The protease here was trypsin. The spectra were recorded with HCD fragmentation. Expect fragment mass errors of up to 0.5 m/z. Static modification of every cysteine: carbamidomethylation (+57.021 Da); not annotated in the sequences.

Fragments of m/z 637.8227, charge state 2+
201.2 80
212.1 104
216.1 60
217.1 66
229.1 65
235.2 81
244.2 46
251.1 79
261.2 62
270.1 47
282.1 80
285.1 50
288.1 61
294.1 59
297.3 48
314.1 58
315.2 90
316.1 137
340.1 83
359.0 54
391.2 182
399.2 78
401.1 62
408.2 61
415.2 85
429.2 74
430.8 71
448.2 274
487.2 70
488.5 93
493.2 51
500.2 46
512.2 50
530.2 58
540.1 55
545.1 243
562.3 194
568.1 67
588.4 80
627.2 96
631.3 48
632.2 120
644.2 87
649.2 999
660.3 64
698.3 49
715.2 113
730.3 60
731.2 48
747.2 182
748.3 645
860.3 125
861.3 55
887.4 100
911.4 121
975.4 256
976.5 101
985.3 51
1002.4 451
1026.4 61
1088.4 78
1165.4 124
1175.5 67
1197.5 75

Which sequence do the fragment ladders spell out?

With m/z 637.8227 and charge 2+, the precursor has a neutral mass of 1273.631 Da.

From a start of water plus a proton (19.018), the y ions read from the C-terminal end:
y2 261.2: +242.2 = a gap that may be E + L/I, or K/Q + N (this step gives no order)
y3 408.2: +147.0 = F
y4 545.1: +136.9 = H
y5 660.3: +115.2 = D
y6 747.2: +86.9 = S
y7 860.3: +113.1 = L/I
y8 975.4: +115.1 = D
y9 1088.4: +113.0 = L/I
y10 1175.5: +87.1 = S
From the last y ion to the intact peptide (MH+): 99.1 = V

These singly charged ions give only part of the sequence: VSLDLSDHF<gap 242.2>. Leu and Ile weigh the same, so both are written L.

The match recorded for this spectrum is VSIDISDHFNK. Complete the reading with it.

242.2 = NK (calculated 242.138)
Calculated mass 1273.630 Da; observed 1273.631 Da.

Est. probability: 0.99
Interpreted peaks: 244.2 [y2-NH3], 261.2 [y2], 282.1 [b3-H2O], 391.2 [y3-NH3], 408.2 [y3], 415.2 [b4], 430.8 [y7++], 488.5 [y8++], 500.2 [a5], 545.1 [y4], 588.4 [y10++], 660.3 [y5], 747.2 [y6], 860.3 [y7], 861.3 [y7 13C], 975.4 [y8], 976.5 [y8 13C], 1088.4 [y9], 1175.5 [y10]